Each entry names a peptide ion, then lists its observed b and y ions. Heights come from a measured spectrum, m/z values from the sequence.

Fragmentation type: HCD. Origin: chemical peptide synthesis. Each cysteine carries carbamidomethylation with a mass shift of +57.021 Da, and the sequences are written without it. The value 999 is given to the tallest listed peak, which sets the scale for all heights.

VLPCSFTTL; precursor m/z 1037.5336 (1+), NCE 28
213.160|20 [b2],
233.150|10 [y2],
334.197|10 [y3],
470.243|20 [b4],
568.298|20 [y5],
704.344|70 [b6],
728.328|20 [y6],
805.391|50 [b7],
825.381|999 [y7],
906.439|30 [b8],
938.465|40 [y8]

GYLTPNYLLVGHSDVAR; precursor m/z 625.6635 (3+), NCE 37
175.119|220 [y1],
221.092|280 [b2],
246.156|30 [y2],
334.176|110 [b3],
342.675|150 [y6^2],
345.224|350 [y3],
371.186|150 [y7^2],
420.720|100 [y8^2],
435.224|60 [b4],
460.251|170 [y4],
477.262|80 [y9^2],
533.804|100 [y10^2],
547.283|420 [y5],
615.336|70 [y11^2],
672.357|70 [y12^2],
684.342|300 [y6],
720.883|120 [y13^2],
741.364|999 [y7],
840.432|689 [y8],
953.516|589 [y9],
1066.600|320 [y10],
1229.664|140 [y11],
1343.707|120 [y12]

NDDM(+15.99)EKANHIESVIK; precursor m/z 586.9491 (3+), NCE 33
147.113|999 [y1],
230.077|450 [b2],
260.197|539 [y2],
344.716|20 [y6^2],
345.104|170 [b3],
359.265|70 [y3],
413.245|280 [y7^2],
446.297|220 [y4],
470.267|90 [y8^2],
492.139|50 [b4],
505.785|260 [y9^2],
536.212|220 [b9^2],
569.833|190 [y10^2],
575.340|579 [y5],
592.754|130 [b10^2],
621.182|50 [b5],
634.354|130 [y11^2],
657.275|140 [b11^2],
688.424|440 [y6],
700.791|210 [b12^2],
707.872|140 [y12^2],
750.325|60 [b13^2],
765.385|260 [y13^2],
820.314|60 [b7],
822.898|150 [y14^2],
825.483|120 [y7],
934.357|60 [b8],
939.526|80 [y8],
1010.563|140 [y9],
1071.416|60 [b9],
1138.658|30 [y10]

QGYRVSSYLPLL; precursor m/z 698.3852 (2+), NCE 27
132.102|10 [y1],
245.186|40 [y2],
342.239|569 [y3],
455.323|30 [y4],
471.227|60 [b8^2],
527.769|100 [b9^2],
576.296|180 [b10^2],
632.838|30 [b11^2],
778.384|20 [b7],
941.448|140 [b8],
1054.532|999 [b9],
1264.668|20 [b11]

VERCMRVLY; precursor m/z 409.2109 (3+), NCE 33
182.081|230 [y1],
229.118|30 [b2],
295.165|30 [y2],
385.219|10 [b3],
416.699|999 [b6^2],
466.234|250 [b7^2],
499.257|130 [y7^2],
522.776|90 [b8^2],
545.250|10 [b4],
550.335|20 [y4],
563.778|519 [y8^2],
676.291|30 [b5],
681.375|20 [y5],
841.406|40 [y6]

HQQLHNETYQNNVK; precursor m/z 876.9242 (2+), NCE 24
246.181|90 [y2],
266.125|619 [b2],
360.224|80 [y3],
394.183|140 [b3],
474.267|170 [y4],
507.267|340 [b4],
602.326|90 [y5],
644.326|230 [b5],
744.365|120 [y12^2],
754.337|709 [b12^2],
758.369|100 [b6],
765.389|70 [y6],
803.871|999 [b13^2],
808.395|679 [y13^2],
866.437|180 [y7],
887.412|160 [b7],
995.479|110 [y8],
1109.522|290 [y9],
1151.523|140 [b9],
1246.581|360 [y10],
1279.581|160 [b10],
1359.665|240 [y11],
1393.624|90 [b11],
1487.724|410 [y12]